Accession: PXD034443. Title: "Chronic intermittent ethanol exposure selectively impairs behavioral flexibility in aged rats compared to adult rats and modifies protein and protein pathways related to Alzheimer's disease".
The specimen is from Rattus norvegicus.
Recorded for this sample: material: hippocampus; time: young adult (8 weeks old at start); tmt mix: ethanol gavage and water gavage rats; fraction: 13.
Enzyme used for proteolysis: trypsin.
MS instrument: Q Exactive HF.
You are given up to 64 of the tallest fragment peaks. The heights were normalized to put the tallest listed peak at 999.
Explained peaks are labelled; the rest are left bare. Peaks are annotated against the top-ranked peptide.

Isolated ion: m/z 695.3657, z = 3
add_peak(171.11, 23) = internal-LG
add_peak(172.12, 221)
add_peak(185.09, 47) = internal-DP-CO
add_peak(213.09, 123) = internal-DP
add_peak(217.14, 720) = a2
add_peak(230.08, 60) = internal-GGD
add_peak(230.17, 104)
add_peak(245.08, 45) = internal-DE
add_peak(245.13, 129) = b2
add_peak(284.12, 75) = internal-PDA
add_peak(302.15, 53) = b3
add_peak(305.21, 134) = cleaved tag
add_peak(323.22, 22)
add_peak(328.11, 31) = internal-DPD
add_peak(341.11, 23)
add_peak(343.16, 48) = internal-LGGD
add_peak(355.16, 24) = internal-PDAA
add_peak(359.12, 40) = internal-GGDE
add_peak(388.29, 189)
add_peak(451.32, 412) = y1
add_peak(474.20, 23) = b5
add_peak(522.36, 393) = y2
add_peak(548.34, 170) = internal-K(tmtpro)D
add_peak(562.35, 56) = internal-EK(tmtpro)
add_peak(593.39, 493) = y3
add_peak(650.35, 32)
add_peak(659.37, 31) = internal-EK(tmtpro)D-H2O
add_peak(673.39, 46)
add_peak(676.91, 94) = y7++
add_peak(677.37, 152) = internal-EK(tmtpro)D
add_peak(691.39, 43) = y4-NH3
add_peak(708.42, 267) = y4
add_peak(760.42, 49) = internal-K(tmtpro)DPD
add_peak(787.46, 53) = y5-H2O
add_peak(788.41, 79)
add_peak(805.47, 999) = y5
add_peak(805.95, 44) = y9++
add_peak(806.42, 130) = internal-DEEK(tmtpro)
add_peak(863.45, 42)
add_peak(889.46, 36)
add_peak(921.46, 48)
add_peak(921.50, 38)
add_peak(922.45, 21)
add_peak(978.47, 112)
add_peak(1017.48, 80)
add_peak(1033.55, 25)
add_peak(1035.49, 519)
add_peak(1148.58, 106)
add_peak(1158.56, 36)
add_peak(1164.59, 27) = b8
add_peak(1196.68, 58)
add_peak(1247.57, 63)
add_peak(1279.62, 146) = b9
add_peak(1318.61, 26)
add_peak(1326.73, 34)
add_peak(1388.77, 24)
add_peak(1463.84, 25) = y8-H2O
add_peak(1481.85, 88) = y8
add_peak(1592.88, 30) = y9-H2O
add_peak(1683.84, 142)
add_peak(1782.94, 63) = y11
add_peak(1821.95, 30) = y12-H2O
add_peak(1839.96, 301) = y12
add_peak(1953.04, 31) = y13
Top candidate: MLGGDEEK(tmtpro)DPDAAK(tmtpro)
Assignment confidence: 99%
Calculated mass: 2083.0753 Da
Matched intensity: 73%
Source protein: Complexin-1 (Cplx1, P63041)
Position in protein: 19-32
Neutral mass: 2083.075 Da